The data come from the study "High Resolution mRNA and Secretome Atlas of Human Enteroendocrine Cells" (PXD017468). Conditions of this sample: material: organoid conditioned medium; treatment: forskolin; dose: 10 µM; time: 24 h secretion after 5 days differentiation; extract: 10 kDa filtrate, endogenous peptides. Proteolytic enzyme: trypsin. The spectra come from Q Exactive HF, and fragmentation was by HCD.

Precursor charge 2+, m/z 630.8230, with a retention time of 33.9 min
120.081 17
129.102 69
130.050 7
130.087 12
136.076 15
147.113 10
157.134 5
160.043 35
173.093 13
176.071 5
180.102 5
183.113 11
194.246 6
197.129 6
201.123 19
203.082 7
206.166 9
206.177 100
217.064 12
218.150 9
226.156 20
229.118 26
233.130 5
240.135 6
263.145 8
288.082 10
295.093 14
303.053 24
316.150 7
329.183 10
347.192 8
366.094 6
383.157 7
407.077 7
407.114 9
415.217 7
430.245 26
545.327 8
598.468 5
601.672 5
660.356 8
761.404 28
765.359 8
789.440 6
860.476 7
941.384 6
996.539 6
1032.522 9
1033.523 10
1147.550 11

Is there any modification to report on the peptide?
No modification to report.

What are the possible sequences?
LDGDVTDVVEAK
Estimated probability: 99%

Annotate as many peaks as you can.
y1-H2O at 129.102; y7 at 761.404; b2 at 229.118; a2 at 201.123; y1-NH3 at 130.087; y11 at 1147.550; internal DGD at 288.082; y10 M+1 at 1033.523; y3-H2O at 329.183; y1 at 147.113; y10 at 1032.522; y2 at 218.150; y5 at 545.327; y3 at 347.192; y6 at 660.356; b4-H2O at 383.157; internal DVT at 316.150; internal VTDV at 415.217; y8 at 860.476

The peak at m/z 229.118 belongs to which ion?
The peak at m/z 229.118 is assigned to b2, which represents the first 2 residues (LD), charge 1+.

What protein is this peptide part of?
Proprotein convertase subtilisin/kexin type 6 (PCSK6, P29122), residues 279 to 290.

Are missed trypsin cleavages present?
No site was missed.